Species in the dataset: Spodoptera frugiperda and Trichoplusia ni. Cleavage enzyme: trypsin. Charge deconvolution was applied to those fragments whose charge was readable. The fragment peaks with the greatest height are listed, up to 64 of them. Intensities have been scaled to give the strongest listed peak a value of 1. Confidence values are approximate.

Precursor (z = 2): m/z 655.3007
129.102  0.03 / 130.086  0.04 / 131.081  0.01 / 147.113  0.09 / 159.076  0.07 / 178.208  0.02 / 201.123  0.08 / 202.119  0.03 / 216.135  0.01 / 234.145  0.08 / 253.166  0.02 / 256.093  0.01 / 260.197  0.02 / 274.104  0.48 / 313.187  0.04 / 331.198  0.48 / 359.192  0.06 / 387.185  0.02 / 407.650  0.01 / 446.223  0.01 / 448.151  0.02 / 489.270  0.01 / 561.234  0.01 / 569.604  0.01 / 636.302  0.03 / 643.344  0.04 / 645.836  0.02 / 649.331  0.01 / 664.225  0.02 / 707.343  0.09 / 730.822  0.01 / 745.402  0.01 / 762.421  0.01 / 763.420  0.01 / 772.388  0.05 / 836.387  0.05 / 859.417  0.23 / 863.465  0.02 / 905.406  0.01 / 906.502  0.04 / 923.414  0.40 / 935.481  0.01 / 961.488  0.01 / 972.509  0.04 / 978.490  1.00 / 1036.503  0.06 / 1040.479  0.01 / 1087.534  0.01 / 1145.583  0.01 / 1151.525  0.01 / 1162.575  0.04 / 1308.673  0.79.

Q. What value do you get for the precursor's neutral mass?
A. The m/z less the proton mass (1.00728), all multiplied by 2, is 1308.587 Da.

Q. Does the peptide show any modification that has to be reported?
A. The answer is yes: oxidation on M8.

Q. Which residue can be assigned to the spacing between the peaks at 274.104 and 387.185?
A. Gap of 113.081 observed, consistent with residue mass 113.084 for leucine or isoleucine (L/I).

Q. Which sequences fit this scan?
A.
- TGDISEAM[Oxidation]NDLK	very strong

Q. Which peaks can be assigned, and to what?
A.
  147.113 y1 +K
  260.197 y2 +L
  489.270 y4 +ND
  636.302 y5 +M[Oxidation]
  707.343 y6 +A
  836.387 y7 +E
  923.414 y8 +S
  1036.503 y9 +I
  1151.525 y10 +D
  159.076 b2 +TG
  274.104 b3 +D
  387.185 b4 +I
  129.102 y1-18
  130.086 y1-17
  643.344 y6-64
  772.388 y7-64
  859.417 y8-64
  905.406 y8-18
  1087.534 y10-64
  256.093 b3-18
  131.081 a2
  359.192 a4
  448.151 internal-AM[Oxidation]ND